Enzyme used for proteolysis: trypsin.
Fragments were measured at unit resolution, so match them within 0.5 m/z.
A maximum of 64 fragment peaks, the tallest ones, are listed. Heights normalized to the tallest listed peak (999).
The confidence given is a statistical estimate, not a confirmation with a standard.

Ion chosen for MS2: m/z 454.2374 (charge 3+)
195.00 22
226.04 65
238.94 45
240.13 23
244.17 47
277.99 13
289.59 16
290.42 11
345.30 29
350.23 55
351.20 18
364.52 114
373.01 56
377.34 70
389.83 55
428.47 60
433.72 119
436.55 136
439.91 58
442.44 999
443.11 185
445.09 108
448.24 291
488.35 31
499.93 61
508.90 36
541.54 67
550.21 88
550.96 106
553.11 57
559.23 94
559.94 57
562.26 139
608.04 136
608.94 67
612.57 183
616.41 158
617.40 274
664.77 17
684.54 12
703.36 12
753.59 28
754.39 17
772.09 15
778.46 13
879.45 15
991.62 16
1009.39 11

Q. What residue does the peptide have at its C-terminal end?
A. It is lysine (K).

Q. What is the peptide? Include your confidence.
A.
  HTLQQHQE[Methyl]TPK	90%

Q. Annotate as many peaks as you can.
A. b2 238.94; y2 244.17; y3 345.30; y6^2 377.34; precursor-H2O^3 448.24; y4 488.35; b8-H2O^2 499.93; b8^2 508.90; b9-H2O^2 550.21; b9^2 559.23; y9^2 562.26; b10^2 608.04; y10^2 612.57; y5 616.41; y6 753.59; y6 isotope 754.39

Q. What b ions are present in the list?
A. b2, b8, b9 and b10.

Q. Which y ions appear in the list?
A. y2, y3, y4, y5, y6, y9 and y10.